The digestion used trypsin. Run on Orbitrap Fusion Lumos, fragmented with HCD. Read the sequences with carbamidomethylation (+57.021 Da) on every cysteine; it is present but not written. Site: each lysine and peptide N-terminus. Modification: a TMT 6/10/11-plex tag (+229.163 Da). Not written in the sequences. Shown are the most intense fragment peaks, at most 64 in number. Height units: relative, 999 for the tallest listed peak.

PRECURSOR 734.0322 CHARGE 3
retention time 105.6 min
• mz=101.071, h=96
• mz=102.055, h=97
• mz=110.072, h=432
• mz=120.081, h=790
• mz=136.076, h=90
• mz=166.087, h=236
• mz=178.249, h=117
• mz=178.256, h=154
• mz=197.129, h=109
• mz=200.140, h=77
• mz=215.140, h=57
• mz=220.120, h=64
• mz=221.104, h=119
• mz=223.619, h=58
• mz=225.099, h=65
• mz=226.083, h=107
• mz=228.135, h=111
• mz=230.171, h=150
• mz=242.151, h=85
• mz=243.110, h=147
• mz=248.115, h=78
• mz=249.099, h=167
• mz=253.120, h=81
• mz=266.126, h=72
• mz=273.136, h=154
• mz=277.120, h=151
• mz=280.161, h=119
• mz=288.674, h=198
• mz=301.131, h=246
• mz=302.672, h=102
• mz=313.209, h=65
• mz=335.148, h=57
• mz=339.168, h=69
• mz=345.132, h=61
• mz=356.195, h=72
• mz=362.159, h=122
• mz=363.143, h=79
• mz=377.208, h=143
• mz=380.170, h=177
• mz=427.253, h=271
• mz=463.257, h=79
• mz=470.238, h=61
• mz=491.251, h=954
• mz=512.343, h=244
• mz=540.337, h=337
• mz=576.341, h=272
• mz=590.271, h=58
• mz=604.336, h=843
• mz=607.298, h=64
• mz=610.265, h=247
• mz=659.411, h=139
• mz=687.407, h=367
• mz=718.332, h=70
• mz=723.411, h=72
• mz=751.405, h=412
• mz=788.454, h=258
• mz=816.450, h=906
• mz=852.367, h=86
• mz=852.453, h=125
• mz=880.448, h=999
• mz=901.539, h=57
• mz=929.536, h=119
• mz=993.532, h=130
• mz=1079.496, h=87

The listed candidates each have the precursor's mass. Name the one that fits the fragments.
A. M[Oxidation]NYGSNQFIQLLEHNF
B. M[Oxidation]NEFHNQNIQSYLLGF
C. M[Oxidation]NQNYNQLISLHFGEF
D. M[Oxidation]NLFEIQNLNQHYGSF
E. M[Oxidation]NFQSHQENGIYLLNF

Which one? D, M[Oxidation]NLFEIQNLNQHYGSF. Ion matches (b and y): 3 for A, 3 for B, 3 for C, 11 for D and 3 for E.

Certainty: 99%
Fragment assignments: 166.09: y1 | 253.12: y2 | 610.27: y5 | 852.37: y7 | 1079.50: y9 | 377.21: b1 | 491.25: b2 | 604.34: b3 | 751.41: b4 | 880.45: b5 | 993.53: b6 | 427.25: b2-CH4SO | 540.34: b3-CH4SO | 687.41: b4-CH4SO | 816.45: b5-CH4SO | 929.54: b6-CH4SO | 463.26: a2 | 576.34: a3 | 723.41: a4 | 852.45: a5 | 200.14: internal NL-CO | 228.14: internal NL | 242.15: internal IQ | 243.11: internal QN | 266.13: internal QH | 273.14: internal HY-CO | 277.12: internal FE | 301.13: internal HY | 356.20: internal IQN | 380.17: internal NQH | 470.24: internal QNLN | 101.07: imm(Q) | 102.06: imm(E) | 110.07: imm(H) | 120.08: imm(F) | 136.08: imm(Y) | 230.17: cleaved tag